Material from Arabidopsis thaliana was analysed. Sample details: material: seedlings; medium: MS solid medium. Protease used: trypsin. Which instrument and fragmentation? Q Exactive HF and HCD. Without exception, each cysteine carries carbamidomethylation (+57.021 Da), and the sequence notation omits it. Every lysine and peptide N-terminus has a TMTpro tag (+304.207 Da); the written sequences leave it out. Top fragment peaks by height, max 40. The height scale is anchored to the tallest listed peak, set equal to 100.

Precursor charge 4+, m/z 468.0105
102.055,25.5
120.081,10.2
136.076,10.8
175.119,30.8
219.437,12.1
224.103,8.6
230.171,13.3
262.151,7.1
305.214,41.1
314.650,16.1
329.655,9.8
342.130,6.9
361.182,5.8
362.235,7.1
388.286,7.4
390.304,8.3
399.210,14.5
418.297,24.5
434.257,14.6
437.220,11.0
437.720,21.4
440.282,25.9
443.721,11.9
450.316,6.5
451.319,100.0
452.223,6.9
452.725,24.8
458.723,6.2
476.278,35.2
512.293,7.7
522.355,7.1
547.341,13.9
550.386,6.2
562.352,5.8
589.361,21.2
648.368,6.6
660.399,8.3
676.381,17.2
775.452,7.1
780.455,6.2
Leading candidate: GNLASENVDDVK (very high, 99%)
PTMs: only the fixed ones; Monoisotopic mass: 1868.0137 Da; Error: -0.4 ppm; Intensity explained: 39%; Bonds covered: 6 of 11; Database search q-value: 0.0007; Observed mass: 1868.013 Da; Residues whose order the peaks leave open: S5-D10
Annotated peaks:
102.06 → imm E
305.21 → cleaved tag
362.24 → b1
451.32 → y1
476.28 → b2
550.39 → y2
589.36 → b3
660.40 → b4